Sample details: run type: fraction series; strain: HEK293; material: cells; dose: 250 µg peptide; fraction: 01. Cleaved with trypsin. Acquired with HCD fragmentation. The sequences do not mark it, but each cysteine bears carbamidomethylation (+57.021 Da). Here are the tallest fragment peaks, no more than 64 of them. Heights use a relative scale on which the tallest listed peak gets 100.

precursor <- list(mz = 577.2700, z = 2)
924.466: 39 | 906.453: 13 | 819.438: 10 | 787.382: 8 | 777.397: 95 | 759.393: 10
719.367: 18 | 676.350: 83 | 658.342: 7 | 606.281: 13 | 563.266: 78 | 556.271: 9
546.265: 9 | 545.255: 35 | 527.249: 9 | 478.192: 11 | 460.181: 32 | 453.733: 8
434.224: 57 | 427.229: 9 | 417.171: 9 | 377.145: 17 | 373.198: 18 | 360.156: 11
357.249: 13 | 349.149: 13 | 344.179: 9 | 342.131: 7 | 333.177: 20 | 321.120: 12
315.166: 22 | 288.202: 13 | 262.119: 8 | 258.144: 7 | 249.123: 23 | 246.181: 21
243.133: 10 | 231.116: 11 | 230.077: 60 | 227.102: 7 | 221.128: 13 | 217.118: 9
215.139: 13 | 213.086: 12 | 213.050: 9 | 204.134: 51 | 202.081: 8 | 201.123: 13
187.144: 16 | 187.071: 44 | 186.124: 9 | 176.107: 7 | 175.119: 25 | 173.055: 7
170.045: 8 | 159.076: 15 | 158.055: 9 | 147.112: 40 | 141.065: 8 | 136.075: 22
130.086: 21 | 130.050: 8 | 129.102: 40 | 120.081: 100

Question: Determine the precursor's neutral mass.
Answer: Computed: 1152.525 Da. Method: (m/z − 1.00728) × 2.

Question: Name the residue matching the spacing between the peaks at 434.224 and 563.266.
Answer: Gap: 129.042 | Match: glutamate (E) | Residue mass: 129.043

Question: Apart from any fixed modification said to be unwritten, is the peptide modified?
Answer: Yes, modified as follows: carbamylation on the N-terminus.

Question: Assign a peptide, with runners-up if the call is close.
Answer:
1. [+43.0058]-GEFTIETEGK (secure)

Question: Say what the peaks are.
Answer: imm F 120.081; y1-H2O 129.102; y1-NH3 130.086; y1 147.112; int(EG-CO) 159.076; y2-H2O 186.124; int(EG) 187.071; int(TI-CO) 187.144; a2 202.081; y2 204.134; int(TI) 215.139; int(FT-CO) 221.128; b2 230.077; int(IE) 243.133; int(FT) 249.123; y3-H2O 315.166; y3 333.177; int(TIE) 344.179; a3 349.149; b3 377.145; y4 434.224; y8-H2O²⁺ 453.733; b4-H2O 460.181; b4 478.192; y5-H2O 545.255; y5 563.266; y6-H2O 658.342; y6 676.350; y7-H2O 759.393; y7 777.397; y8-H2O 906.453; y8 924.466

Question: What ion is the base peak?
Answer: At m/z 120.081: imm F, corresponding to the immonium ion of phenylalanine.

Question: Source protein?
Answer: Glycine--tRNA ligase (GARS1, P41250), residues 538 to 547.

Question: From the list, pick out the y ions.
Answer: y1, y2, y3, y4, y5, y6, y7 and y8.

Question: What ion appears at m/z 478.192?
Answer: The ion b4 gives the peak at m/z 478.192; it corresponds to the first 4 residues (GEFT), charge 1+.